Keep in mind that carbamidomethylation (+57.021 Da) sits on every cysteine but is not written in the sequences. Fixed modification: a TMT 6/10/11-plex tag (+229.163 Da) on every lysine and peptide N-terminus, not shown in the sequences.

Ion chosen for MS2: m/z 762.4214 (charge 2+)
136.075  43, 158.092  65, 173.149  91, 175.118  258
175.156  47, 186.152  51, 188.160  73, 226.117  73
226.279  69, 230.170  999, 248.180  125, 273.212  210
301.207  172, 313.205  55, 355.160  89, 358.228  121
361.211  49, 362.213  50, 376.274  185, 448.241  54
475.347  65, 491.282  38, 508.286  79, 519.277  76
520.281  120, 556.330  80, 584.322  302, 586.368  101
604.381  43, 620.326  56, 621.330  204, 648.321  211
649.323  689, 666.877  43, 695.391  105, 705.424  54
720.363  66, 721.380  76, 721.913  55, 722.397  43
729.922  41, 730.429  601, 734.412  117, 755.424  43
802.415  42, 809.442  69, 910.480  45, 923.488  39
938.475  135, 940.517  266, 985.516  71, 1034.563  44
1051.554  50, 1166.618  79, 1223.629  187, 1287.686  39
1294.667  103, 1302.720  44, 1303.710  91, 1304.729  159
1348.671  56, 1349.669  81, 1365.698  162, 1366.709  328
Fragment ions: 158.092 = y1-NH3 | 175.118 = y1 | 230.170 = whole tag | 273.212 = a1 | 301.207 = b1 | 355.160 = internal-EPQ | 358.228 = b2 | 556.330 = a4 | 584.322 = b4 | 586.368 = y5 | 809.442 = b6 | 910.480 = a7 | 923.488 = y8-NH3 | 938.475 = b7 | 940.517 = y8 | 1051.554 = b8 | 1166.618 = y10 | 1223.629 = y11
Call: AGPEPQELQGIR
Confidence in the match: 99%
Theoretical neutral mass: 1522.8306 Da | Intensity explained: 39% | Backbone bonds with an ion: 7 of 11 | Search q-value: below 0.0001 | Protein match: Ras and Rab interactor 1 (RIN1, Q13671) | Protein's organism: Homo sapiens | Residues the ladder does not order: P3-E4, P5-Q6, Q9-I11

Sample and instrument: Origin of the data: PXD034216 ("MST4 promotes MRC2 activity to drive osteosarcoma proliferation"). The analysed material came from Homo sapiens. Experimental condition: strain: SaOS-2; material: osteosarcoma cells; tmt mix: MST4 overexpression and empty vector control, three replicates each. Digestion enzyme: trypsin. Instrument = Orbitrap Fusion; fragmentation = HCD.